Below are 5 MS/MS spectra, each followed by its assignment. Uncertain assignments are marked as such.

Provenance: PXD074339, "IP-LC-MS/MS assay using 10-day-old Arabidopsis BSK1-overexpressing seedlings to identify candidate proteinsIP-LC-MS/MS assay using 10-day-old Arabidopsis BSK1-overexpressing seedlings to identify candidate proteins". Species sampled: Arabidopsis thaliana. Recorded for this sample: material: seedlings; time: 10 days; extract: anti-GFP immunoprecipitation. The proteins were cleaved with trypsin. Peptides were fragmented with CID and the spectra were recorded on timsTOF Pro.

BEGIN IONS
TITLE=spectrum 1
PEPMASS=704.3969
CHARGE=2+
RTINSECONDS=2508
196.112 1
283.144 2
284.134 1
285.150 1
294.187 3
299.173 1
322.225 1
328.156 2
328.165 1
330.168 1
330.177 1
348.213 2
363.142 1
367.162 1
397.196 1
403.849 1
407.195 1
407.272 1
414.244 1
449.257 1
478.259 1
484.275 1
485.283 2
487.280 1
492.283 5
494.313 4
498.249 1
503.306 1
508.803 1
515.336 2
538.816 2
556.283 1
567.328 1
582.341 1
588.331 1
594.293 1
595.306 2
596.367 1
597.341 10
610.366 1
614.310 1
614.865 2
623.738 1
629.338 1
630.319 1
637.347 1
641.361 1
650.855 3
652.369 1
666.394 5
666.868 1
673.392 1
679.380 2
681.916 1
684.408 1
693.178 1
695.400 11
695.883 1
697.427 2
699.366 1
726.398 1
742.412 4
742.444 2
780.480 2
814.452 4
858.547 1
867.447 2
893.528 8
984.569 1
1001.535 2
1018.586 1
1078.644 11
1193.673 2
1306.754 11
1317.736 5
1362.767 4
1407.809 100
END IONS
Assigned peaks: y2 +FK (294.187); y3 +L (407.272); y6 +ATS (666.394); y8 +NL (893.528); y9 +K[+57.0215] (1078.644); y10 +D (1193.673); y10++ (597.341); y11 +L (1306.754); b3 +TLD (330.168); b5 +K[+57.0215]N (629.338); b9 (1001.535); y10-H2O++ (588.331); parent-H2O++ (695.400); parent (1407.809); internal-LDK[+57.0215] (414.244)
Match: TLDK[+57.0215]NLATSLFK, medium

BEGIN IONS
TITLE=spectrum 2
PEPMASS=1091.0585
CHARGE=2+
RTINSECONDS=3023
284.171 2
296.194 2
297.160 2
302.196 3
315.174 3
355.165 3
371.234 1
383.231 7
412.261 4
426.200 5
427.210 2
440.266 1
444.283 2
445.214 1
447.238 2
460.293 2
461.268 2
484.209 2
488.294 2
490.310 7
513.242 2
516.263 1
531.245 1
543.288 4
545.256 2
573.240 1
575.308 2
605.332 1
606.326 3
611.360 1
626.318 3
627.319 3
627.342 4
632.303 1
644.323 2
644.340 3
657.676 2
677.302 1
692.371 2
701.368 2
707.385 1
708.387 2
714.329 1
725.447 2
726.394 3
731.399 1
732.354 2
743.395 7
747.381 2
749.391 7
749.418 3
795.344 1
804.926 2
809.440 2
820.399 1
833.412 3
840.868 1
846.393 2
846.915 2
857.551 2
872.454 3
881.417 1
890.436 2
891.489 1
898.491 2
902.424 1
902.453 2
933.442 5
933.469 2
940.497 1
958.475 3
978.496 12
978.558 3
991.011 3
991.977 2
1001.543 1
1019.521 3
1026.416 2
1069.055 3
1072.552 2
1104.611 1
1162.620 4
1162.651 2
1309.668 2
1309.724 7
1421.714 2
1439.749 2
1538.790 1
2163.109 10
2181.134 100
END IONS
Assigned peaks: y4 (490.310); y5 +D (605.332); y6 +S (692.371); y7 +G (749.391); y9 +TQ (978.496); y11 +AI (1162.620); y12 +F (1309.668); y15++ +AVE (804.926); y18++ +VGD (940.497); y19++ +T (991.011); b7 (644.323); b8 +V (743.395); b9 +E (872.454); b10 +F (1019.521); y7-NH3 (732.354); y13-NH3 (1421.714); b4-H2O (383.231); b7-H2O (626.318); b11-H2O (1072.552); b19-H2O++ (958.475); parent (2181.134)
Match: SLTVGDAVEFAITQGSDGK[+57.0215]TK, medium

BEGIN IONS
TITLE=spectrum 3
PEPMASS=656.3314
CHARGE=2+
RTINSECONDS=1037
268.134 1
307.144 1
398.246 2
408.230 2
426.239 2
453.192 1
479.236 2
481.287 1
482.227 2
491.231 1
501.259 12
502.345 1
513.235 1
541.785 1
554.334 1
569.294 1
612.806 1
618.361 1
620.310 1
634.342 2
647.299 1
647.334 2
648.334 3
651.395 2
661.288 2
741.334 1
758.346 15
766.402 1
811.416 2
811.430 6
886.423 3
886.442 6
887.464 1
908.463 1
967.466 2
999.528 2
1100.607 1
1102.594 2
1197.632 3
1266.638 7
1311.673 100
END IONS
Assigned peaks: y2 +C[+57.0215]K (307.144); y4 +PP (501.259); y5 +C[+57.0215] (661.288); y6 +P (758.346); y7 +K (886.423); y8 +I (999.528); y10 +PT (1197.632); b4 (426.239); b5 +K (554.334); b6 +P (651.395); b7 +C[+57.0215] (811.416); b8 +P (908.463); y9-H2O++ (541.785); b4-H2O (408.230); a4 (398.246); parent-H2O++ (647.334); parent (1311.673)
Match: [+57.0215]-GPTIKPC[+57.0215]PPC[+57.0215]K, fairly high

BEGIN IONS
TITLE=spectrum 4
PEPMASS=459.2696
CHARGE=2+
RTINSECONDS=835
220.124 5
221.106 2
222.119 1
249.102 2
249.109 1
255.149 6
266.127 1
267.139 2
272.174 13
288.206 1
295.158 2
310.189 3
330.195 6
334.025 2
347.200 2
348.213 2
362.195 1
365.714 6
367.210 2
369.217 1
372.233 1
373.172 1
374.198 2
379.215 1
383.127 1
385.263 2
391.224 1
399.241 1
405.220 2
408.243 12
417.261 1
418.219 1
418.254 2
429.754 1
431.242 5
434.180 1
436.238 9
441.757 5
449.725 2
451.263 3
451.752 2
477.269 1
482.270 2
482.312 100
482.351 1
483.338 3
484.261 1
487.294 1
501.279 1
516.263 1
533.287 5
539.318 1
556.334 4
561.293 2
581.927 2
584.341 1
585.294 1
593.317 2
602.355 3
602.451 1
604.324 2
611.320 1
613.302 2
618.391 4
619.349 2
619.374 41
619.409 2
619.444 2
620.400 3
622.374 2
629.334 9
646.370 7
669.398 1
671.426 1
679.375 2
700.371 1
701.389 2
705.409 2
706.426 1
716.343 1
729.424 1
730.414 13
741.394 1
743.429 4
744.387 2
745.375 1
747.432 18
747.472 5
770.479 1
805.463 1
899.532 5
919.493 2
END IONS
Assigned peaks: y2 +PR (272.174); y3 +I (385.263); y4 +P (482.312); y5 +H (619.374); y5++ (310.189); y6 +Q (747.432); b4 (436.238); b5 +P (533.287); b6 +I (646.370); b7 +P (743.429); y2-NH3 (255.149); y6-NH3 (730.414); b4-H2O (418.219); b5-NH3 (516.263); internal-QH (266.127)
Match: GIQHPIPR, high

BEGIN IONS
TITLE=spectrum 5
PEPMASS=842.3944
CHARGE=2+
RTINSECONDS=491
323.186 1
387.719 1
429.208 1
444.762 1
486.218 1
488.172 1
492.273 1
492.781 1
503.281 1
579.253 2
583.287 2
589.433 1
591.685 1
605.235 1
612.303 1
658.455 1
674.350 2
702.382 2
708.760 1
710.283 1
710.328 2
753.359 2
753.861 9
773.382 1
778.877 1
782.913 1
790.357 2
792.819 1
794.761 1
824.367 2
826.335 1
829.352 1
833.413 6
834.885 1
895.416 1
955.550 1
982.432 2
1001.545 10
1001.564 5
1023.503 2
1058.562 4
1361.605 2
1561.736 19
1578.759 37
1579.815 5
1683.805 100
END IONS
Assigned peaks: y7 (824.367); y8 +A (895.416); y9 +S (982.432); y12 +EHI (1361.605); b2 +HK[+57.0215] (323.186); b5 +EHI (702.382); b8 +SAY (1023.503); parent-H2O++ (833.413); parent (1683.805)
Match: HK[+57.0215]EHISAYGEGNER, very low / [+57.0215]-HKEHISAYGEGNER, very low / H[+57.0215]KEHISAYGEGNER, very low
The peaks do not settle the modification site.